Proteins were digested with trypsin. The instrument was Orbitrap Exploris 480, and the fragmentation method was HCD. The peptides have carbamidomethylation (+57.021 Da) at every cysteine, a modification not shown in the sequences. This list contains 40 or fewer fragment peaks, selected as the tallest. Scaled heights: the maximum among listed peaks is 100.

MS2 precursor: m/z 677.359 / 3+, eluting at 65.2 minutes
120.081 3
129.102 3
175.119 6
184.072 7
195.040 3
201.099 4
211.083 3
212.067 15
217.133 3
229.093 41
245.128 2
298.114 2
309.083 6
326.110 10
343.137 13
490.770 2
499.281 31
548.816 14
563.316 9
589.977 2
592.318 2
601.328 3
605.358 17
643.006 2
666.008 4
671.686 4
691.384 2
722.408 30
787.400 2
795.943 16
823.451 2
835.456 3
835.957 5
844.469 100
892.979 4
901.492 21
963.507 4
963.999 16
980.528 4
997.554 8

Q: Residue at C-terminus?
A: That is arginine (R).

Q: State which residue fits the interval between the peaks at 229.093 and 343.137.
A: The residue mass of asparagine (N) is 114.043, which matches the gap of 114.044.

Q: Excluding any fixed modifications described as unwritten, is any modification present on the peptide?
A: No, none to report.

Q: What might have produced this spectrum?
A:
  NNNPFSFLVPPKESQRR: almost certain

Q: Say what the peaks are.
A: 175.119 (y1); 997.554 (y8); 499.281 (y8++); 548.816 (y9++); 605.358 (y10++); 722.408 (y12++); 795.943 (y13++); 844.469 (y14++); 563.316 (y14+++); 901.492 (y15++); 601.328 (y15+++); 229.093 (b2); 343.137 (b3); 980.528 (y8-NH3); 490.770 (y8-NH3++); 835.456 (y14-H2O++); 835.957 (y14-NH3++); 892.979 (y15-NH3++); 211.083 (b2-H2O); 212.067 (b2-NH3); 326.110 (b3-NH3); 201.099 (a2); 671.686 (precursor-NH3+++); 217.133 (internal-PF-CO); 245.128 (internal-PF); 592.318 (internal-PFSFL); 691.384 (internal-PFSFLV); 120.081 (imm(F))